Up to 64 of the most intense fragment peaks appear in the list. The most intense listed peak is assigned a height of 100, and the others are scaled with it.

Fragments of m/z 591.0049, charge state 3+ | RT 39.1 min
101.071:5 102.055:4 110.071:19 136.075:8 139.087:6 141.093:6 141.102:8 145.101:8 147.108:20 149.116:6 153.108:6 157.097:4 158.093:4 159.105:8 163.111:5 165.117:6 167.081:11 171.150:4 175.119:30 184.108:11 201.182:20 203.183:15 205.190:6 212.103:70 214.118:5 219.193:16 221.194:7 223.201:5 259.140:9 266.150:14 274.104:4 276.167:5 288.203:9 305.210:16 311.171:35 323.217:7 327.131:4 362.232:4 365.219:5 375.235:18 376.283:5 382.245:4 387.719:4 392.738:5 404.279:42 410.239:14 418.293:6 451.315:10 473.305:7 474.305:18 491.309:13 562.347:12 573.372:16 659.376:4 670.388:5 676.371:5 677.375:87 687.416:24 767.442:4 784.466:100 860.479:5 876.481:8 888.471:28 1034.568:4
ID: [iTRAQ8plex]-VSADPNVPNVVVTR - 99%
Modified residues: an iTRAQ 8-plex tag on the N-terminus; Chemical formula: C70[13C]7H131N22[15N]O24; Precursor mass error: -0.8 ppm; Intensity explained: 68%; Bond coverage: 12 of 13; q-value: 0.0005; Protein's organism: Capra hircus; Stretches of unproven order: P5-N6
Peak assignments: 158.093 -> y1-NH3 | 175.119 -> y1 | 184.108 -> int. PN-CO | 212.103 -> int. PN | 214.118 -> int. NV | 259.140 -> y2-NH3 | 274.104 -> int. SAD | 276.167 -> y2 | 305.210 -> tag ion | 311.171 -> int. PNV | 327.131 -> int. DPN | 375.235 -> y3 | 376.283 -> a1 | 392.738 -> y7 2+ | 404.279 -> b1 | 410.239 -> int. VPNV | 473.305 -> b2-H2O | 474.305 -> y4 | 491.309 -> b2 | 562.347 -> b3 | 573.372 -> y5 | 670.388 -> y6-NH3 | 677.375 -> b4 | 687.416 -> y6 | 767.442 -> y7-NH3 | 784.466 -> y7 | 860.479 -> a6 | 888.471 -> b6

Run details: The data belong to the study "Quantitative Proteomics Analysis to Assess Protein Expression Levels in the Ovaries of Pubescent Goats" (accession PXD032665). The sample under study is from Capra hircus. Conditions of this sample: strain: Anhui white goat; material: ovary; itraq mix: prepubertal and pubertal ovaries. Protease for the digest: trypsin. The data come from Q Exactive HF.